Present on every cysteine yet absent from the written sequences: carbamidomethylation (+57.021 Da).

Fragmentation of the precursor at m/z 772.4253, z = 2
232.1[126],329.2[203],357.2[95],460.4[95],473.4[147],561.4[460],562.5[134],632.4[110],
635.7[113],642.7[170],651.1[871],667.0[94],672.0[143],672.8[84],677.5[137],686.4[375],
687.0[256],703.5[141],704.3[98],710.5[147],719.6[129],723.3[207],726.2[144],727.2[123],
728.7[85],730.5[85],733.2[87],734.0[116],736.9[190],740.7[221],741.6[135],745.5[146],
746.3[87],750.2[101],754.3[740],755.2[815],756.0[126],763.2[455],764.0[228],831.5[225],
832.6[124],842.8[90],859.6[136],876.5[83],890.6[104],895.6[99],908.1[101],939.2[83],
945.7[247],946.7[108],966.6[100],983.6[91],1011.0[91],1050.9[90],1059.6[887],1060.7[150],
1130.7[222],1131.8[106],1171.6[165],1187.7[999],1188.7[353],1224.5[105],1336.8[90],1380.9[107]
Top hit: ATAIGANNQAATSLLK - 99%
Chemical formula: C65H114N20O23
Calculated mass: 1542.8366 Da
Mass error: -0.3 ppm
Intensity explained: 52%
Bond coverage: 12 of 15
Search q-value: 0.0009
Protein's organism: Acanthamoeba castellanii
Observed mass: 1542.836 Da
Residues whose order the peaks leave open: A1-T2, L14-K16
Ions assigned:
460.4: y4
561.4: y5
632.4: y6
703.5: y7
831.5: y8
945.7: y9
473.4: y9(2+)
1059.6: y10
1130.7: y11
1187.7: y12
651.1: y13(2+)
686.4: y14(2+)
357.2: b4
983.6: b11
1171.6: b13
966.6: b11-NH3
329.2: a4
763.2: p-H2O(2+)
562.5: y5 iso1
832.6: y8 iso1
946.7: y9 iso1
1060.7: y10 iso1
1131.8: y11 iso1
1188.7: y12 iso1

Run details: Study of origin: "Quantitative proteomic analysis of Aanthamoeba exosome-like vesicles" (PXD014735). Species sampled: Acanthamoeba castellanii. Conditions of this sample: strain: ATCC 30010; material: extracellular vesicles from culture supernatant; medium: PYG medium (proteose peptone yeast extract glucose); extract: exosome-like vesicle protein, trypsin digest, desalted. The digesting enzyme was trypsin. Note that the data were acquired on LTQ Orbitrap with CID fragmentation. Low-resolution MS/MS; allow 0.5 m/z on fragment masses.